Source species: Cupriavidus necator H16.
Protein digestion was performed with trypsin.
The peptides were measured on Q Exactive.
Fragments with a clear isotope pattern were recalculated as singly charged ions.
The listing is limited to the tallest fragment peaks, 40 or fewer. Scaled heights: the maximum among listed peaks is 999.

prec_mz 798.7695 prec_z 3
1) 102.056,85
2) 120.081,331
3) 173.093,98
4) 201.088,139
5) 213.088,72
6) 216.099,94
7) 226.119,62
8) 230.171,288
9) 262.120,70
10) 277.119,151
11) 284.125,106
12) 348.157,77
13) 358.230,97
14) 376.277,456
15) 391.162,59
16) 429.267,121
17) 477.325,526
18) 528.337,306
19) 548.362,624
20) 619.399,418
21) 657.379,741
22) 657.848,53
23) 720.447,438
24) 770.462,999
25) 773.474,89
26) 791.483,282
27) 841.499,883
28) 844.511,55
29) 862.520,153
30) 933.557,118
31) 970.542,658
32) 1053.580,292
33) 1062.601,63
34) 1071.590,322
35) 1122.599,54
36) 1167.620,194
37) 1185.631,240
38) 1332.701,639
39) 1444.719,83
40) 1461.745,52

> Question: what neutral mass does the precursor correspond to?
Using (m/z − 1.00728) × 3, the mass is 2393.287 Da.

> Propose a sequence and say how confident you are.
* [+229.1629]-QAVEIAETNFQ[+0.9840]AAATAATK[+229.1629]	confident, 98%

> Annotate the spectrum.
770.462 → b5
841.499 → b6
657.379 → b4
970.542 → b7
1332.701 → b10
548.362 → y3
477.325 → y2
376.277 → y1
720.447 → y5
619.399 → y4
120.081 → imm. F
1071.590 → b8
528.337 → b3
1053.580 → b8-H2O
230.171 → whole tag
791.483 → y6
1185.631 → b9
1167.620 → b9-H2O
862.520 → y7
277.119 → internal-FQ[+0.9840]
201.088 → internal-AE
429.267 → b2
933.557 → y8
173.093 → internal-AT
358.230 → b1
216.099 → internal-TN
773.474 → y6-H2O
102.056 → imm. E
1444.719 → b11-NH3
348.157 → internal-FQ[+0.9840]A
262.120 → internal-NF
1062.601 → y9
391.162 → internal-NFQ[+0.9840]
844.511 → y7-H2O
1461.745 → b11